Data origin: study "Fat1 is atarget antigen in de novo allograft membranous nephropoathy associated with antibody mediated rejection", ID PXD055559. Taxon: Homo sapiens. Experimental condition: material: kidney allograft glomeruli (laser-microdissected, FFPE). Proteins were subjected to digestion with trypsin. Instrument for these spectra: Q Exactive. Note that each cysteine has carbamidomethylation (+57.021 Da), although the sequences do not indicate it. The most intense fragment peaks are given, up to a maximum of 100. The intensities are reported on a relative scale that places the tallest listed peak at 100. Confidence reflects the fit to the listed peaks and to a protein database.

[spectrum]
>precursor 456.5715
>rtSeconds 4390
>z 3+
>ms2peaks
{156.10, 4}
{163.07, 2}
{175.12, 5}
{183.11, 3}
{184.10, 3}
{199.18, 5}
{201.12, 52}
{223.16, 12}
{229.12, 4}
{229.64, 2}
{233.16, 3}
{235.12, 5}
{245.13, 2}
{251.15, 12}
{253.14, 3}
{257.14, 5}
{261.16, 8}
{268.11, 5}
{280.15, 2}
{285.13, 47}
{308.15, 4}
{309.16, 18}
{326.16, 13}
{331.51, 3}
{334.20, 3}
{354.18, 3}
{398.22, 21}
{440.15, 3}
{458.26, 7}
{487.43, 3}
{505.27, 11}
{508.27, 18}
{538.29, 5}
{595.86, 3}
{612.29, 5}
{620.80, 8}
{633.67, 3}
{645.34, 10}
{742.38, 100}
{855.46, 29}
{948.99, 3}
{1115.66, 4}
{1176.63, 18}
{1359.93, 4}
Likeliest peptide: VTKEQYNMLGGK
Confidence: strong
Modifications: none | Mass error: +0.9 ppm | Intensity explained: 18% | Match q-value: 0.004 | Organism: Homo sapiens | Order not fixed by the main ion series: V1-T2, K3-E4, Q5-N7, M8-L9, G10-K12
Interpreted peaks:
- 261.16: y3
- 505.27: y5
- 253.14: y5++
- 201.12: b2
- 458.26: b4
- 229.64: b4++
- 183.11: b2-H2O